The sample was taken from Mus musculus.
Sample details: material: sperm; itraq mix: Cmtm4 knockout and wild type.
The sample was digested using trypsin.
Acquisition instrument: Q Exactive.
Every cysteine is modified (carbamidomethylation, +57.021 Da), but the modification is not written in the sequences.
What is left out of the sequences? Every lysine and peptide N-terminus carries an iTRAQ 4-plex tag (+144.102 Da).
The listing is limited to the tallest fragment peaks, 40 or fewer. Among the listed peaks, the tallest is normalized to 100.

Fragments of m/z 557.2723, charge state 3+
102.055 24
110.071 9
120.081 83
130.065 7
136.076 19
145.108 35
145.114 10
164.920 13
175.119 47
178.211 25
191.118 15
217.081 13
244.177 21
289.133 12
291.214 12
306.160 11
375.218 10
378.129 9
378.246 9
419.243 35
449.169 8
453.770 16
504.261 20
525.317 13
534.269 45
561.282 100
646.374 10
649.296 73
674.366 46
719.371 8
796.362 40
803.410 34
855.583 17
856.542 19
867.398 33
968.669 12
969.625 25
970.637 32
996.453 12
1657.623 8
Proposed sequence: VMEGLEAFDDLMR
Match confidence: 0.99
Mods: only the fixed ones
Chemical formula: C69[13C]3H116N17[15N]O23S2
Calculated mass: 1668.7973 Da
Share of listed intensity explained: 72%
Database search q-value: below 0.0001
Organism: Mus musculus
Measured neutral mass: 1668.795 Da
Fragment matches:
102.055 24 E immonium
110.071 9 ?
120.081 83 F immonium
130.065 7 ?
136.076 19 ?
145.108 35 cleaved tag
145.114 10 ?
164.920 13 ?
175.119 47 y(1)
178.211 25 ?
191.118 15 ?
217.081 13 ?
244.177 21 b(1)
289.133 12 y(2)-NH3
291.214 12 ?
306.160 11 y(2)
375.218 10 b(2)
378.129 9 int. FDD
378.246 9 ?
419.243 35 y(3)
449.169 8 int. AFDD
453.770 16 ?
504.261 20 b(3)
525.317 13 ?
534.269 45 y(4)
561.282 100 b(4)
646.374 10 a(5)
649.296 73 y(5)
674.366 46 b(5)
719.371 8 ?
796.362 40 y(6)
803.410 34 b(6)
855.583 17 ?
856.542 19 ?
867.398 33 y(7)
968.669 12 ?
969.625 25 ?
970.637 32 ?
996.453 12 y(8)
1657.623 8 ?